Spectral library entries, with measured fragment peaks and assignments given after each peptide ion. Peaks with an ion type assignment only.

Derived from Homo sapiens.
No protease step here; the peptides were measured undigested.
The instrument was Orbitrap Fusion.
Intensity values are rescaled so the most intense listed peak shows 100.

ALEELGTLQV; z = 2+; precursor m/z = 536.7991
moz:86.097 h:100.0 annotation:imm L/I
moz:955.517 h:48.3 annotation:b9
moz:556.303 h:38.1 annotation:b5
moz:157.135 h:34.5 annotation:a2
moz:517.302 h:31.3 annotation:y5
moz:443.217 h:29.4 annotation:b4
moz:714.373 h:29.2 annotation:b7
moz:118.087 h:29.2 annotation:y1
moz:827.458 h:26.3 annotation:b8
moz:185.130 h:25.1 annotation:b2
moz:696.362 h:24.3 annotation:b7-H2O
moz:809.445 h:23.3 annotation:b8-H2O
moz:84.045 h:20.4 annotation:imm E-H2O
moz:228.136 h:19.5 annotation:y2-H2O
moz:229.120 h:19.4 annotation:y2-NH3
moz:246.147 h:18.7 annotation:y2
moz:630.387 h:18.0 annotation:y6
moz:101.072 h:13.9 annotation:imm Q
moz:242.152 h:12.1 annotation:internal LQ
moz:359.232 h:10.3 annotation:y3
moz:243.136 h:10.1 annotation:internal LE
moz:314.173 h:9.4 annotation:b3
moz:259.095 h:9.4 annotation:internal EE
moz:888.477 h:9.0 annotation:y8
moz:400.223 h:8.5 annotation:internal GTLQ
moz:372.180 h:8.4 annotation:internal LEE
moz:937.509 h:8.1 annotation:b9-H2O
moz:613.323 h:6.4 annotation:b6
moz:215.141 h:5.8 annotation:internal TL
moz:102.056 h:5.6 annotation:imm E
moz:342.204 h:5.5 annotation:y3-NH3
moz:686.375 h:4.6 annotation:a7
Estimated probability: 0.99

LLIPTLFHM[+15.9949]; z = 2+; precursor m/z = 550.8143
moz:761.370 h:100.0 annotation:y6
moz:86.097 h:77.8 annotation:imm L/I
moz:1100.627 h:65.4 annotation:prec
moz:227.177 h:30.6 annotation:b2
moz:874.457 h:24.1 annotation:y7
moz:199.182 h:21.4 annotation:a2
moz:110.072 h:11.7 annotation:imm H
moz:340.262 h:9.7 annotation:b3
moz:303.115 h:9.6 annotation:y2
moz:120.081 h:8.9 annotation:imm F
moz:697.372 h:7.1 annotation:y6-CH4SO
moz:596.323 h:6.7 annotation:internal PTLFH
moz:664.316 h:4.9 annotation:y5
moz:810.459 h:3.8 annotation:y7-CH4SO
moz:239.115 h:3.7 annotation:y2-CH4SO
moz:450.182 h:3.3 annotation:y3
Estimated probability: 0.98

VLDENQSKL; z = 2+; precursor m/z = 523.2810
moz:1045.552 h:100.0 annotation:prec
moz:833.399 h:29.7 annotation:y7
moz:185.165 h:9.9 annotation:a2
moz:86.096 h:7.9 annotation:imm L/I
moz:946.482 h:7.6 annotation:y8
moz:914.450 h:6.5 annotation:b8
moz:213.160 h:4.9 annotation:b2
moz:718.373 h:2.2 annotation:y6
moz:84.081 h:1.9 annotation:imm K-NH3
moz:347.229 h:1.7 annotation:y3
moz:260.197 h:1.6 annotation:y2
moz:589.330 h:1.6 annotation:y5
moz:815.392 h:1.3 annotation:y7-H2O
moz:786.366 h:1.1 annotation:b7
moz:816.377 h:1.1 annotation:y7-NH3
moz:101.071 h:1.0 annotation:imm Q
Estimated probability: 0.99

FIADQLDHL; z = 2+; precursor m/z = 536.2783
moz:811.395 h:100.0 annotation:y7
moz:233.165 h:42.0 annotation:a2
moz:120.081 h:39.3 annotation:imm F
moz:86.096 h:36.2 annotation:imm L/I
moz:261.160 h:17.2 annotation:b2
moz:740.358 h:11.4 annotation:y6
moz:924.471 h:10.5 annotation:y8
moz:110.071 h:9.3 annotation:imm H
moz:269.161 h:7.9 annotation:y2
moz:384.188 h:6.9 annotation:y3
moz:793.383 h:6.3 annotation:y7-H2O
moz:625.331 h:4.1 annotation:y5
moz:101.071 h:3.5 annotation:imm Q
moz:253.093 h:3.5 annotation:internal DH
moz:497.273 h:3.5 annotation:y4
moz:132.102 h:3.4 annotation:y1
moz:84.044 h:3.2 annotation:imm Q-NH3
moz:332.197 h:2.9 annotation:b3
moz:607.323 h:2.5 annotation:y5-H2O
moz:315.130 h:2.5 annotation:internal ADQ
moz:366.178 h:2.2 annotation:y3-H2O
moz:608.305 h:2.2 annotation:y5-NH3
Estimated probability: 0.99